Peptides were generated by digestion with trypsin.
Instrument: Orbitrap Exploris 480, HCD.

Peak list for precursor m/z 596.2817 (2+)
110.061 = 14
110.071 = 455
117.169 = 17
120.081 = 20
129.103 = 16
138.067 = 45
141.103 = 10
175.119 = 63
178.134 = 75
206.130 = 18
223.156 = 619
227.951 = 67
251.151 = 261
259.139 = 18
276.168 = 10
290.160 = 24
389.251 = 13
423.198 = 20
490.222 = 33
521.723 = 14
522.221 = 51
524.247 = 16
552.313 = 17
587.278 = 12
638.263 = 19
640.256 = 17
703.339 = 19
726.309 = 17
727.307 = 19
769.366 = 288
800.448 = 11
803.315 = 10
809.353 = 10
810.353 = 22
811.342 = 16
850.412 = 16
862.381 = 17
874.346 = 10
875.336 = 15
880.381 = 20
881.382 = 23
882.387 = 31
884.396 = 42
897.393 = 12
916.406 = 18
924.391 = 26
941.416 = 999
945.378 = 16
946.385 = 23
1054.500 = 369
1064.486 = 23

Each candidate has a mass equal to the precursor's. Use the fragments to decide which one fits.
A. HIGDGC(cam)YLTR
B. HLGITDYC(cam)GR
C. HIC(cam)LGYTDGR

Candidate A: HIGDGC(cam)YLTR. Compare the matched b and y ions: 13 for A, 5 for B and 5 for C.

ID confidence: 99%
Fragment matches: 110.071 [H immonium]; 175.119 [y1]; 223.156 [a2]; 251.151 [b2]; 259.139 [y2-17]; 276.168 [y2]; 290.160 [b3-18]; 389.251 [y3]; 423.198 [b4]; 552.313 [y4]; 587.278 [p-18(2+)]; 640.256 [b6]; 769.366 [y6]; 803.315 [b7]; 884.396 [y7]; 916.406 [b8]; 924.391 [y8-17]; 941.416 [y8]; 1054.500 [y9]